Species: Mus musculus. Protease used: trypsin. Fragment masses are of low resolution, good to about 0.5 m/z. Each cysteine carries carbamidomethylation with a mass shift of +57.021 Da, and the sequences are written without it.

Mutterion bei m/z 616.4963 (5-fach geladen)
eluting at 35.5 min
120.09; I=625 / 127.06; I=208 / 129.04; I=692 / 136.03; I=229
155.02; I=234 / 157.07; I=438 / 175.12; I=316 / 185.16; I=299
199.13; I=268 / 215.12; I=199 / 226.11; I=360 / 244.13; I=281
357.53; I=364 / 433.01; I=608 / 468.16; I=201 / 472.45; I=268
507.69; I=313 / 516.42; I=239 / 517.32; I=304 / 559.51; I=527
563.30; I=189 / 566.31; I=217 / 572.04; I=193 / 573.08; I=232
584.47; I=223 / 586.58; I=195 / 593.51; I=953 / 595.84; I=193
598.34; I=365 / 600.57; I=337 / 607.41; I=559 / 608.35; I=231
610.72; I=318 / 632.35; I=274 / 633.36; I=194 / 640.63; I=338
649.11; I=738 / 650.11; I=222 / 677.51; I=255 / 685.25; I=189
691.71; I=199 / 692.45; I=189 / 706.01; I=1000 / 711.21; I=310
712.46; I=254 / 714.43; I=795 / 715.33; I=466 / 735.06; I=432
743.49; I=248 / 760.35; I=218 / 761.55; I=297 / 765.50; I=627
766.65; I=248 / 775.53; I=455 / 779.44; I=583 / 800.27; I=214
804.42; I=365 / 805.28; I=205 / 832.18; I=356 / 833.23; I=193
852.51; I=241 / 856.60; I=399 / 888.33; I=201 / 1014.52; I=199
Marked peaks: 175.12 y1+ +R; 714.43 y7+; 1014.52 y10+ +NGE; 572.04 y11++ +Q; 761.55 y16++; 632.35 y20+++; 735.06 y24+++; 516.42 b11++; 593.51 b13++ +PG; 706.01 b16++ +PAG; 779.44 b17++ +F; 856.60 b19++ +PG; 157.07 y1-H2O+; 677.51 b15++ or y22-H2O+++; 120.09 immonium F; 715.33 y7+ iso1
Rank 1: GGPGERGEHGPPGPAGFPGAPGQNGEPGAKGER
Match confidence: fairly confident
Lower-ranked matches: nothing close
Calculated mass: 3077.4452 Da | Explained intensity: 34% | Backbone bonds with an ion: 10 of 32 | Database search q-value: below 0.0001 | Organism: Mus musculus | Residues the ladder does not order: G1-H9, G10-P11, P12-G13, P14-G16, P18-G19, A20-G22, N24-E26, P27-E32